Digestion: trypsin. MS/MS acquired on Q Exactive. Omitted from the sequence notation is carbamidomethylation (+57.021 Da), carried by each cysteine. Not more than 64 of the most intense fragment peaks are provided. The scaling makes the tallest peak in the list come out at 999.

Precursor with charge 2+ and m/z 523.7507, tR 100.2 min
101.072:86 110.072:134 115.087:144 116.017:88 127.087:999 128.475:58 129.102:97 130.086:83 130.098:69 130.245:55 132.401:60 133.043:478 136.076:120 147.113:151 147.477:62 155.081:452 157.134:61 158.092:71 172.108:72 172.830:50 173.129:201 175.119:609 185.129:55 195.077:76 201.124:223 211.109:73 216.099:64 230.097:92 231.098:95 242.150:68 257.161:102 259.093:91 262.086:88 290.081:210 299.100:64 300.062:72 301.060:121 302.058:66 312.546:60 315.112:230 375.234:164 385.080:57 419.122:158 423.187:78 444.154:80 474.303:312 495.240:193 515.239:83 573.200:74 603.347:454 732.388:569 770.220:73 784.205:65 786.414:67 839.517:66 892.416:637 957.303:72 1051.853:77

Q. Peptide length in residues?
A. Peptide length = 9 residues.

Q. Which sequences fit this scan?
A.
1. GPCEEVTVR | very strong

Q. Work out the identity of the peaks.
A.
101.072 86 ?
110.072 134 ?
115.087 144 ?
116.017 88 ?
127.087 999 a2
128.475 58 ?
129.102 97 ?
130.086 83 ?
130.098 69 ?
130.245 55 ?
132.401 60 ?
133.043 478 immonium C(cam)
136.076 120 ?
147.113 151 ?
147.477 62 ?
155.081 452 b2
157.134 61 ?
158.092 71 y1-NH3
172.108 72 ?
172.830 50 ?
173.129 201 int. VT-CO
175.119 609 y1
185.129 55 ?
195.077 76 ?
201.124 223 int. VT
211.109 73 ?
216.099 64 ?
230.097 92 ?
231.098 95 int. EE-CO
242.150 68 ?
257.161 102 y2-NH3
259.093 91 int. EE
262.086 88 int. CE-CO
290.081 210 int. CE
299.100 64 ?
300.062 72 ?
301.060 121 ?
302.058 66 ?
312.546 60 ?
315.112 230 b3
375.234 164 y3
385.080 57 ?
419.122 158 int. CEE
423.187 78 ?
444.154 80 b4
474.303 312 y4
495.240 193 y8^2
515.239 83 parent-NH3^2
573.200 74 b5
603.347 454 y5
732.388 569 y6
770.220 73 ?
784.205 65 ?
786.414 67 ?
839.517 66 ?
892.416 637 y7
957.303 72 ?
1051.853 77 ?

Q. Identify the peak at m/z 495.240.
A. That peak, m/z 495.240, is y8^2: the last 8 residues (PCEEVTVR), charge 2+.